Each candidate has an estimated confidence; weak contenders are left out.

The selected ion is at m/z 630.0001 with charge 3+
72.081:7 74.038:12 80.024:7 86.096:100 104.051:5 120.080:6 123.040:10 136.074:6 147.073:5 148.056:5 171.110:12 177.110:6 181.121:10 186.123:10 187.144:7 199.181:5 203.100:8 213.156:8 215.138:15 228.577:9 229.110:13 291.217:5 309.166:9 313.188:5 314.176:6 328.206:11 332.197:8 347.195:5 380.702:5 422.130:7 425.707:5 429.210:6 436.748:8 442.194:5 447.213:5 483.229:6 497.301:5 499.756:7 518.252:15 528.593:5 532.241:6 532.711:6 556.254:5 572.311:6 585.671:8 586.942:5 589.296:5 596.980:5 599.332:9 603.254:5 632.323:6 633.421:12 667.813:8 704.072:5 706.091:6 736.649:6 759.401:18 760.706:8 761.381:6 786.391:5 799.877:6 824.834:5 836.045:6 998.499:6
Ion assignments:
332.197,y3
447.213,y4
518.252,y5
759.401,y7
436.748,y8 2+
215.138,b2
186.123,y2-H2O
429.210,y4-H2O
998.499,b9-H2O
187.144,a2
313.188,internal-QIA
86.096,imm. L/I
Call: TLIETIEESLQIADQGK
Match confidence: high
Molecular formula: C81H138N20O31; Error: -2.8 ppm; Share of listed intensity explained: 36%; Backbone bonds with an ion: 6 of 16; Taxon: Methylotuvimicrobium alcaliphilum; Neutral mass: 1886.978 Da; Order taken from the database: T1-L2, I3-S9, Q11-I12, Q15-K17

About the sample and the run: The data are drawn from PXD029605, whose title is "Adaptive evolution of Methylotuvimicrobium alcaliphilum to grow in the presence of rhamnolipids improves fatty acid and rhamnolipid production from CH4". Sample: Methylotuvimicrobium alcaliphilum 20Z. The study asks how a Methylotuvimicrobium alcaliphilum strain adapted by laboratory evolution to tolerate rhamnolipids differs from its parent when grown on methane without rhamnolipids. The wild-type and adapted (DASS) strains were grown in triplicate in Pi medium under methane–air, and cells were harvested at 24 and 48 h for whole-proteome analysis. Proteomic results were combined with metabolite and fatty acid measurements. The sample: material: cells; medium: Pi medium with methane. Digest: trypsin. Run on 6550 iFunnel Q-TOF LC/MS.